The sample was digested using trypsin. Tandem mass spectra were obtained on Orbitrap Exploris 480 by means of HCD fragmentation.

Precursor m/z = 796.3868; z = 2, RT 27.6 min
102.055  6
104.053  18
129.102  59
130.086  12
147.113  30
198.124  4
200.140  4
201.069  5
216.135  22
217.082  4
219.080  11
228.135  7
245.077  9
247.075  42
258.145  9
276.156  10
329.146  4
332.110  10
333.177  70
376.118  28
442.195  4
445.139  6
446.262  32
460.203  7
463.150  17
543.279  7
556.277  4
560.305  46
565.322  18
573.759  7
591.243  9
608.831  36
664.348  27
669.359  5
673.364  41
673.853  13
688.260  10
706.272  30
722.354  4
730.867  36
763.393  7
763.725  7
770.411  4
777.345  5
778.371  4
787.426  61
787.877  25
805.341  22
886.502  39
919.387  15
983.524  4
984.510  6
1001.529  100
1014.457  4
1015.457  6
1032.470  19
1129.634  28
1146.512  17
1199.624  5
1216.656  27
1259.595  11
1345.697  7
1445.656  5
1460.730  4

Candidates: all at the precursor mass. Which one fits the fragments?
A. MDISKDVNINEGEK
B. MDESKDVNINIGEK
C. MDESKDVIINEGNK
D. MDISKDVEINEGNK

Choice B (MDESKDVNINIGEK). Tally of matched b and y ions: 10 for A, 26 for B, 19 for C and 7 for D.

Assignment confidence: 99%
Peak identities: y9 (1001.529) | y3 (333.177) | y7 (787.426) | y1-H2O (129.102) | y5 (560.305) | b2 (247.075) | y8 (886.502) | y11^2+ (608.831) | y13^2+ (730.867) | y4 (446.262) | b6 (706.272) | y1 (147.113) | y10 (1129.634) | b3 (376.118) | y11 (1216.656) | y12-H2O^2+ (664.348) | p-NH3^2+ (787.877) | int. SK (216.135) | b7 (805.341) | b9 (1032.470) | imm. M (104.053) | b10 (1146.512) | b4 (463.150) | b8 (919.387) | y1-NH3 (130.086) | b11 (1259.595) | a2 (219.080) | y2 (276.156) | int. DES (332.110) | b6-H2O (688.260) | y2-H2O (258.145) | int. DE (245.077) | b5 (591.243) | b10^2+ (573.759) | int. DESK (460.203) | int. NI (228.135) | y5-NH3 (543.279) | y12 (1345.697) | y9-NH3 (984.510) | b4-H2O (445.139) | imm. E (102.055) | a7 (777.345) | b13 (1445.656) | y11-NH3 (1199.624) | y9-H2O (983.524) | y13 (1460.730) | int. DVN (329.146) | y13-NH3^2+ (722.354) | int. ES (217.082) | y7-NH3 (770.411) | int. NI-CO (200.140) | b9-H2O (1014.457) | int. SK-H2O (198.124)